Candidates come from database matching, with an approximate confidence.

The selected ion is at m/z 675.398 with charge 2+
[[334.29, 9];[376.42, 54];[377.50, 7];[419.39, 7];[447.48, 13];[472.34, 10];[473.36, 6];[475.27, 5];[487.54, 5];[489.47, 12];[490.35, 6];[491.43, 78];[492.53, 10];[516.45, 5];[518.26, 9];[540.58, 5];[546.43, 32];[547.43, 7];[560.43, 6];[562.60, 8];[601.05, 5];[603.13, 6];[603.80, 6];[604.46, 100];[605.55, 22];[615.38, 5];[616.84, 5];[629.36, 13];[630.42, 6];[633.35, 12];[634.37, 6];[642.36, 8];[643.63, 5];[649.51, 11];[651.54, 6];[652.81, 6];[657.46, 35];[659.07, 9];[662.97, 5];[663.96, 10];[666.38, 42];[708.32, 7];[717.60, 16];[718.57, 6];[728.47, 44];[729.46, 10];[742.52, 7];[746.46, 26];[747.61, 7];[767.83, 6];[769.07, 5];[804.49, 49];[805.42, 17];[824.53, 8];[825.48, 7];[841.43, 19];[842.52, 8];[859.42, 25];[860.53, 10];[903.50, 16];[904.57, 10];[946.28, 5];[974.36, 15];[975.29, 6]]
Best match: FADIVSILDK(tmt)
Certainty: 0.99
Mods: a TMT 6/10/11-plex tag on K10
Elemental formula: C60[13C]4H105N12[15N]O18
Intensity explained: 70%
Backbone bonds with an ion: 7 of 9
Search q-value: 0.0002
Taxon: Mus musculus
Precursor neutral mass: 1348.781 Da
Stretches of unproven order: F1-D3
Marked peaks: 334.29 -> b3; 376.42 -> y1; 377.50 -> y1 13C; 419.39 -> a4; 447.48 -> b4; 491.43 -> y2; 492.53 -> y2 13C; 546.43 -> b5; 547.43 -> b5 13C; 604.46 -> y3; 605.55 -> y3 13C; 615.38 -> b6-H2O; 633.35 -> b6; 634.37 -> b6 13C; 666.38 -> parent-H2O++; 717.60 -> y4; 718.57 -> y4 13C; 728.47 -> b7-H2O; 729.46 -> b7-H2O 13C; 746.46 -> b7; 747.61 -> b7 13C; 804.49 -> y5; 805.42 -> y5 13C; 841.43 -> b8-H2O; 842.52 -> b8-H2O 13C; 859.42 -> b8; 860.53 -> b8 13C; 903.50 -> y6; 904.57 -> y6 13C

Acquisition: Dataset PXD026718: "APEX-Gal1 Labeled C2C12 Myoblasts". Sample origin: Mus musculus. Conditions of this sample: strain: C2C12; material: myoblast cells; treatment: APEX-galectin-1 proximity labeling; extract: streptavidin enrichment of biotinylated proteins. The protease used was trypsin. The instrument was Orbitrap Fusion, and the fragmentation method was CID. The fragment scans are low resolution (about ±0.5 m/z).